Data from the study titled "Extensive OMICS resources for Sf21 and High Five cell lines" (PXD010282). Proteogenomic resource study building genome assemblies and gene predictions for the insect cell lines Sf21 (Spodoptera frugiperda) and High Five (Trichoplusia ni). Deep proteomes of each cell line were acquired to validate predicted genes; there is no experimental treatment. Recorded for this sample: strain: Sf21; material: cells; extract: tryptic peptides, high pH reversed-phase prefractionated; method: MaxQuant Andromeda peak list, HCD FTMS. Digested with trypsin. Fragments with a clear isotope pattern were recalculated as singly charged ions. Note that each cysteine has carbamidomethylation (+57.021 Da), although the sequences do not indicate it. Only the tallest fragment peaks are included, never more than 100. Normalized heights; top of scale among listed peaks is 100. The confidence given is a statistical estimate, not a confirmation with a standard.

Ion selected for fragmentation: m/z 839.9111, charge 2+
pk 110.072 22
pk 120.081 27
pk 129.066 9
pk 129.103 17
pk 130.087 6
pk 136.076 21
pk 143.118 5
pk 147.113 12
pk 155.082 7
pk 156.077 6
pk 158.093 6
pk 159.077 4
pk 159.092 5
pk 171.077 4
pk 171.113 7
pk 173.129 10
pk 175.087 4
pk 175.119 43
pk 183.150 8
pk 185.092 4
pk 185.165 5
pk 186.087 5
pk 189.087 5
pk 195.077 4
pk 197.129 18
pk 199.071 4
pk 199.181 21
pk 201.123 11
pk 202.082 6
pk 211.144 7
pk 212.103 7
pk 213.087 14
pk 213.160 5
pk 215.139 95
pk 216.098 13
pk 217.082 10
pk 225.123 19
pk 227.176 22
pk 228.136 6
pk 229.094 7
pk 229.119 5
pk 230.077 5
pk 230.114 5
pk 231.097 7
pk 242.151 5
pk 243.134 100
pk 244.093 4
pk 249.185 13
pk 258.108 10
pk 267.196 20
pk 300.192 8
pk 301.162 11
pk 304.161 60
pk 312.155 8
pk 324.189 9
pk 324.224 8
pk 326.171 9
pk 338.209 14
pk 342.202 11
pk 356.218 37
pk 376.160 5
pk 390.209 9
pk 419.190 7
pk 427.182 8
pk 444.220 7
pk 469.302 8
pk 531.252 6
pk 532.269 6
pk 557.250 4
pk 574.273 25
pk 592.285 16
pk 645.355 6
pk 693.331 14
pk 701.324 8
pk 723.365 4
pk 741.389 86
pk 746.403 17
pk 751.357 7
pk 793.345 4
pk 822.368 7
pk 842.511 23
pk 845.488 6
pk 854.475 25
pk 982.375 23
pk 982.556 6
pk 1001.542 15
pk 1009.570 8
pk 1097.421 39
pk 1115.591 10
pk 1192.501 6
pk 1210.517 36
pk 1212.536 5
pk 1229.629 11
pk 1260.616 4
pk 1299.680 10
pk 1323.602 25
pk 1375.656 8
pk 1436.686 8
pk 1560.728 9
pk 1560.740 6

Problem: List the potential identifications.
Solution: {"EIILLDCETW(ox)SQR": 0.90}

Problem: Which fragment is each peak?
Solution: 175.119 -> y1, 390.209 -> y3, 592.285 -> y4, 693.331 -> y5, 822.368 -> y6, 1210.517 -> y9, 1323.602 -> y10, 1436.686 -> y11, 243.134 -> b2, 356.218 -> b3, 469.302 -> b4, 158.093 -> y1-NH3, 574.273 -> y4-H2O, 1192.501 -> y9-H2O, 225.123 -> b2-H2O, 338.209 -> b3-H2O, 215.139 -> a2, 342.202 -> int LLD, 159.092 -> imm. W

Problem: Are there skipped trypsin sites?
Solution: There are none.

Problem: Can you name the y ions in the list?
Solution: y1, y3, y4, y5, y6, y9, y10 and y11.

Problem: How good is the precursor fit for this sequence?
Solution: +2.6 ppm, based on a calculated m/z of 839.9089.

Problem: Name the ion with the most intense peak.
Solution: That peak, m/z 243.134, is b2: the first 2 residues (EI), charge 1+.